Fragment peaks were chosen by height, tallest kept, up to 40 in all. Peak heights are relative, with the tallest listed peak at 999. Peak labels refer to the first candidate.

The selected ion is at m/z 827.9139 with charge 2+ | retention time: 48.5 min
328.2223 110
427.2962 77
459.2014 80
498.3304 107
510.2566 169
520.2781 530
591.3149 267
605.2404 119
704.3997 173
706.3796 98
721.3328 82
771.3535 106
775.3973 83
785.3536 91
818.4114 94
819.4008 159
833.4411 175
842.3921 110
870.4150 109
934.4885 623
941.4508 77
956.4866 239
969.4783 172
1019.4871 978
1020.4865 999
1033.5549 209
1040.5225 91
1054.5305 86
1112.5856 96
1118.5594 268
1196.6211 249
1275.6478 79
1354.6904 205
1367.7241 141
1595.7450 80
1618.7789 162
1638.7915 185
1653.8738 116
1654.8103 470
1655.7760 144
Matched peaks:
ion	m/z
b4	459.2014
y4	520.2781
y5	591.3149
b5-NH3	605.2404
y6	704.3997
b6	721.3328
parent-NH3^2	819.4008
y7	833.4411
y8	934.4885
y9	1033.5549
y10	1196.6211
y12	1354.6904
parent	1654.8103
Suggested sequence: WNGTYVTELAPFEK (high)
Molecular formula: C78H111N17O23; Monoisotopic mass: 1653.8039 Da; Precursor error: +5.7 ppm; Share of listed intensity explained: 40%; Bond coverage: 8 of 13; Taxon: Chryseobacterium nematophagum; Order taken from the database: W1-N2, G3-T4, P11-K14

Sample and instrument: Biological source: Chryseobacterium nematophagum. The sample: material: culture supernatant (secreted proteins); genotype: wild type; time: overnight culture; extract: TCA precipitation. The protein sample was treated with trypsin for digestion. The experiment used timsTOF HT as its mass spectrometer.